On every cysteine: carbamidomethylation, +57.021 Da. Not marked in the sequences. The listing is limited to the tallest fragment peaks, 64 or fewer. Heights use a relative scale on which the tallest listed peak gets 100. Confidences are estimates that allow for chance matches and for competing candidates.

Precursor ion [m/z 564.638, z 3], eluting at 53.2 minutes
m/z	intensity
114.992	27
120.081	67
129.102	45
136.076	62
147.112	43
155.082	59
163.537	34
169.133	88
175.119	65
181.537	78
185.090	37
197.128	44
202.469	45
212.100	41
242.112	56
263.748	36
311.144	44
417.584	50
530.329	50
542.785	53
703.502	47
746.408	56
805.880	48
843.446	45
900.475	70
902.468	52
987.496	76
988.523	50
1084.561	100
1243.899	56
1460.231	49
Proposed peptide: ASGPVPVPSGPSEELLR 90%
PTMs: none
Chemical formula: C74H122N20O25
Bond coverage: 6 of 16
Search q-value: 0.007
Source protein: EMILIN-1 (Emilin1, Q99K41)
Peaks accounted for: 175.119 [y1] | 242.112 [SGP internal] | 530.329 [y4] | 542.785 [y10 2+] | 746.408 [y6] | 843.446 [y7] | 900.475 [y8] | 1084.561 [y10]

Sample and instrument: Sample origin: Mus musculus. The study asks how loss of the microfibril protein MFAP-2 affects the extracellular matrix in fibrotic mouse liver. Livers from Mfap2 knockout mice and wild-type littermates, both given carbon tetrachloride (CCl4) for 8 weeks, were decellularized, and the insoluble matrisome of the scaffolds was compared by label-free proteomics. Sample conditions: material: liver extracellular matrix scaffold; genotype: wild type (Mfap2+/+ littermate); treatment: carbon tetrachloride (CCl4) injection; time: 8 weeks of CCl4; extract: decellularized insoluble matrix, in-solution digest. The proteins were cleaved with trypsin. Peptides were fragmented with HCD and the spectra were recorded on LTQ Orbitrap Elite.